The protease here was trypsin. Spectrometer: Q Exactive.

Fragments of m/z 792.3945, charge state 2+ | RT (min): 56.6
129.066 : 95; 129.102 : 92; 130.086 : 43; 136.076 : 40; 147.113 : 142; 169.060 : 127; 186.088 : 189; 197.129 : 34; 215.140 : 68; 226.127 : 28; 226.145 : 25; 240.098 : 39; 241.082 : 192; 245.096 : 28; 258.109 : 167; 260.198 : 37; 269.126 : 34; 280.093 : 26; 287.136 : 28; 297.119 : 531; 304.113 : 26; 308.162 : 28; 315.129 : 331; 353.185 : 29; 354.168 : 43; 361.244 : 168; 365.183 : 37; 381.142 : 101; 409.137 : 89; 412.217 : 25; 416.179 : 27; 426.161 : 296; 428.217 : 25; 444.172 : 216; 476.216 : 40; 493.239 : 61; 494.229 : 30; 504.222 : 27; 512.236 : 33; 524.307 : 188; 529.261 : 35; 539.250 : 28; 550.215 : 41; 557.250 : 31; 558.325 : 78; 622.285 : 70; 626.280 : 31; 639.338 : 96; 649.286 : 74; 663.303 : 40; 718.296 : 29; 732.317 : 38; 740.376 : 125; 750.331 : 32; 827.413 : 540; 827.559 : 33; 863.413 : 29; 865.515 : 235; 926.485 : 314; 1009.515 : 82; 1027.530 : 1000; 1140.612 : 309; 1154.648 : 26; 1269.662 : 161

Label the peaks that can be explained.
147.113: y1 +K
260.198: y2 +I
361.244: y3 +T
524.307: y4 +Y
639.338: y5 +D
740.376: y6 +T
827.413: y7 +S
926.485: y8 +V
1027.530: y9 +T
1140.612: y10 +I
1269.662: y11 +E
315.129: b3 +EGQ
444.172: b4 +E
557.250: b5 +I
129.102: y1-H2O
130.086: y1-NH3
1009.515: y9-H2O
169.060: b2-H2O
297.119: b3-H2O
426.161: b4-H2O
539.250: b5-H2O
287.136: a3
416.179: a4
529.261: a5
186.088: internal-GQ
197.129: internal-IT-H2O
215.140: internal-IT
240.098: internal-QE-H2O
258.109: internal-QE
304.113: internal-STD
428.217: internal-GQEI
136.076: imm Y

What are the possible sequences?
EGQEITVSTDYTIK
Estimated confidence: 0.99

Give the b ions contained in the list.
b3, b4 and b5.

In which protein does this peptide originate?
Pyruvate kinase (LOC101250010, A0A3Q7FW96), residues 105 to 118.

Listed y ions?
y1, y2, y3, y4, y5, y6, y7, y8, y9, y10 and y11.